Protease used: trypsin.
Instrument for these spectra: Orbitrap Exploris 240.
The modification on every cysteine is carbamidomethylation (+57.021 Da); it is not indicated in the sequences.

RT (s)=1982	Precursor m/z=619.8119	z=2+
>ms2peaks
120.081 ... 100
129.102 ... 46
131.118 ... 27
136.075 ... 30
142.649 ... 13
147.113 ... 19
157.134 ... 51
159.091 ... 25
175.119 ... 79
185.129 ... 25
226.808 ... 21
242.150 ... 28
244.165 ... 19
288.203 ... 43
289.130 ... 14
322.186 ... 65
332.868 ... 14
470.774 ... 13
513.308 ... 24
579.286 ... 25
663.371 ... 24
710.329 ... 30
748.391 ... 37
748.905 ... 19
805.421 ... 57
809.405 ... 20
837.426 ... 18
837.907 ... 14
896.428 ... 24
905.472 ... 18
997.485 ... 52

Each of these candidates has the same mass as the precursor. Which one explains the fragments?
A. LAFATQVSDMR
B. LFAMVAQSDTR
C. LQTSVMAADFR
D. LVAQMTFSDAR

Candidate C: LQTSVMAADFR.

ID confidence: confident
Labelled peaks: imm(F) 120.081 | y1 175.119 | y2 322.186 | y9 997.485 | y6 710.329 | b2 242.150 | y5 579.286 | y8 896.428 | y7 809.405